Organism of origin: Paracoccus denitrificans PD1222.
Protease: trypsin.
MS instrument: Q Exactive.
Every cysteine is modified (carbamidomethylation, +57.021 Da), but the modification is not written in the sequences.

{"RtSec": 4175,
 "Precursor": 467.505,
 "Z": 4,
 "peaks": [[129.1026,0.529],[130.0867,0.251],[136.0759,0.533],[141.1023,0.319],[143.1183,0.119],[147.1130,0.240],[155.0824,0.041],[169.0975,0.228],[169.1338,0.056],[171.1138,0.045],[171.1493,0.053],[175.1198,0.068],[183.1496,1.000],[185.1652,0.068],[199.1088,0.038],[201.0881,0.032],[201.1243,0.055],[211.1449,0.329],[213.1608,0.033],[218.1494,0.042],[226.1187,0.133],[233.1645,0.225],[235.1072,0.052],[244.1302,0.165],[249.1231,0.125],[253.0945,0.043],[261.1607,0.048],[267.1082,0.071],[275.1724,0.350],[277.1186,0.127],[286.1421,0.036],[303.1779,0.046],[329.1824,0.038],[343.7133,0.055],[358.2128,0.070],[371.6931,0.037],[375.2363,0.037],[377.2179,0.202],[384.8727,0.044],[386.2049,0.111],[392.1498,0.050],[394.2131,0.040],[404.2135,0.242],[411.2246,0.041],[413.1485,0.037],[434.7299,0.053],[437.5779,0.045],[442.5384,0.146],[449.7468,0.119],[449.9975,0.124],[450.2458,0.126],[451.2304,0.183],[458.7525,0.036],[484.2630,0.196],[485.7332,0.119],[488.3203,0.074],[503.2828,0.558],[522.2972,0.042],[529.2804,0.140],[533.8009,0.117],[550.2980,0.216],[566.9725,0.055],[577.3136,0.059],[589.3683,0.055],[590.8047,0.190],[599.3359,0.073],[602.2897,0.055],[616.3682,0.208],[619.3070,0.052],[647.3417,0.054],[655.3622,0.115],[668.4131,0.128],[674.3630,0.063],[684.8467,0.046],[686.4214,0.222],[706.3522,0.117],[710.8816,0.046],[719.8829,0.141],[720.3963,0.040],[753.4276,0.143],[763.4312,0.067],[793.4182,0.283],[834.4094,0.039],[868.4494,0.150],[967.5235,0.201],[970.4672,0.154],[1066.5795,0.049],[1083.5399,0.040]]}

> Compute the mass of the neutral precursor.
Using (m/z − 1.00728) × 4, the mass is 1865.991 Da.

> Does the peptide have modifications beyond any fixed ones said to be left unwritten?
No reportable modification.

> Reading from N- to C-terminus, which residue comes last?
Lysine, K.

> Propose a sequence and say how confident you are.
APIFEDKVVDHIVEGAK
Confidence: secure
Also possible: none close

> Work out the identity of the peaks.
503.2828 -> y5 | 129.1026 -> y1-H2O | 275.1724 -> y3 | 141.1023 -> a2 | 793.4182 -> y14++ | 130.0867 -> y1-NH3 | 404.2135 -> y4 | 147.1130 -> y1 | 169.0975 -> b2 | 616.3682 -> y6 | 377.2179 -> y7++ | 967.5235 -> y9 | 484.2630 -> y9++ | 451.2304 -> internal-VVDH | 868.4494 -> y8 | 753.4276 -> y7 | 719.8829 -> y13++ | 529.2804 -> y14+++ | 450.2458 -> y16++++ M+2 | 449.9975 -> y16++++ M+1 | 449.7468 -> y16++++ | 533.8009 -> y10++ | 655.3622 -> y12++ | 386.2049 -> y4-H2O | 358.2128 -> internal-PIF | 201.1243 -> y2-NH3 | 566.9725 -> y15+++ | 434.7299 -> y8++ | 1066.5795 -> y10 | 710.8816 -> y13-H2O++ | 218.1494 -> y2 | 286.1421 -> internal-VEG